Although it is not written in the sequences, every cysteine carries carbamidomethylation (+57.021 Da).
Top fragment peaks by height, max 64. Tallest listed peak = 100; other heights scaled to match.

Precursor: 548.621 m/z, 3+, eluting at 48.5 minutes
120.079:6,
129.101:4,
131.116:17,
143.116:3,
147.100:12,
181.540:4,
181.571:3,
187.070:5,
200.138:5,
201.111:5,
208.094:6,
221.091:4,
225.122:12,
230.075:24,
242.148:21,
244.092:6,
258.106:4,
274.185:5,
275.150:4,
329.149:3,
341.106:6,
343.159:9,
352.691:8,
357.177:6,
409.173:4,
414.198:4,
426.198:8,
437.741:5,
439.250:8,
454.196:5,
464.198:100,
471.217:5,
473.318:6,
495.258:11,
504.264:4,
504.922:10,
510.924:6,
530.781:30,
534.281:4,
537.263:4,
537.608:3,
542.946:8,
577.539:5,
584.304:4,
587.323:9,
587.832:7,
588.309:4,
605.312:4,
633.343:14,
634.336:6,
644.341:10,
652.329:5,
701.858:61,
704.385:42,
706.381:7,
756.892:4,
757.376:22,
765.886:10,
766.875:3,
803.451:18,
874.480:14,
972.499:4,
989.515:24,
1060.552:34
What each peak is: [(274.185, "y2 +RV"), (473.318, "y4 +AK"), (633.343, "y5 +C"), (704.385, "y6 +A"), (352.691, "y6²⁺"), (803.451, "y7 +V"), (874.480, "y8 +A"), (989.515, "y9 +D"), (495.258, "y9²⁺"), (1060.552, "y10 +A"), (530.781, "y10²⁺"), (587.323, "y11²⁺ +I"), (644.341, "y12²⁺ +N"), (701.858, "y13²⁺ +D"), (765.886, "y14²⁺ +Q"), (510.924, "y14³⁺"), (242.148, "b2 +LQ"), (357.177, "b3 +D"), (471.217, "b4 +N"), (584.304, "b5 +I"), (972.499, "y9-NH3"), (756.892, "y14-H2O²⁺"), (757.376, "y14-NH3²⁺"), (225.122, "b2-NH3"), (454.196, "b4-NH3"), (542.946, "precursor-NH3³⁺"), (187.070, "internal AD"), (200.138, "internal AK"), (230.075, "internal DN"), (244.092, "internal QD"), (258.106, "internal ADA"), (343.159, "internal DNI"), (414.198, "internal DNIA")]
Assignment: LQDNIADAVACAKRV (99%)
Calculated monoisotopic mass: 1642.8461 Da
Intensity explained: 62%
Backbone bonds with an ion: 12 of 14
Organism: Homo sapiens
Neutral mass: 1642.841 Da

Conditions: The origin of the sample is Homo sapiens. Sample conditions: material: tear fluid; extract: endogenous peptides (10 kDa filtrate). Proteolytic digestion was not part of the sample preparation. Fragmentation by HCD; spectra measured on Orbitrap Eclipse.